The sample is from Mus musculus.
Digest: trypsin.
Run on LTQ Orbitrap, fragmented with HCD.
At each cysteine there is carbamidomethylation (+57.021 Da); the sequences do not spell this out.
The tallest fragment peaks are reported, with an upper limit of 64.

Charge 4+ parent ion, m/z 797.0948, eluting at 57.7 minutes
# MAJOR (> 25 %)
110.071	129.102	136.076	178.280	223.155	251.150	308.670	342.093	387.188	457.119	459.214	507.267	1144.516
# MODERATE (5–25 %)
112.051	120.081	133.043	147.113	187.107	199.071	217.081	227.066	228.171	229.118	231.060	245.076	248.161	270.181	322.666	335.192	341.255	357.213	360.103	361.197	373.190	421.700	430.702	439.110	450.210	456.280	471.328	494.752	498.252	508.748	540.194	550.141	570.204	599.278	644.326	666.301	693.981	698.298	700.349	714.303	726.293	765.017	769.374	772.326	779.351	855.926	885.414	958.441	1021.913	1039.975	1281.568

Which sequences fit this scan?
1. HLQQHESGVEGESCYYHCVLCNYSTK (99%)

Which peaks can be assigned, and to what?
147.11: y(1)+ +K, 248.16: y(2)+ +T, 335.19: y(3)+ +S, 498.25: y(4)+ +Y, 772.33: y(6)+ +CN, 885.41: y(7)+ +L, 1144.52: y(9)+ +CV, 1281.57: y(10)+ +H, 251.15: b(2)+ +HL, 507.27: b(4)+ +QQ, 644.33: b(5)+ +H, 322.67: b(5)++, 387.19: b(6)++ +E, 430.70: b(7)++ +S, 459.21: b(8)++ +G, 508.75: b(9)++ +V, 666.30: b(12)++ +EGE, 129.10: y(1)-H2O+, 714.30: y(11)-NH3++, 361.20: b(3)-H2O+, 421.70: b(7)-H2O++, 450.21: b(8)-H2O++, 223.16: a(2)+, 199.07: internal ES-H2O, 217.08: internal ES, 229.12: internal VE, 373.19: internal CVL, 110.07: imm H, 133.04: imm C(cam), 136.08: imm Y

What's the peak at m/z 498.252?
m/z 498.252 is labelled y(4)+, which refers to the last 4 residues (YSTK), charge 1+.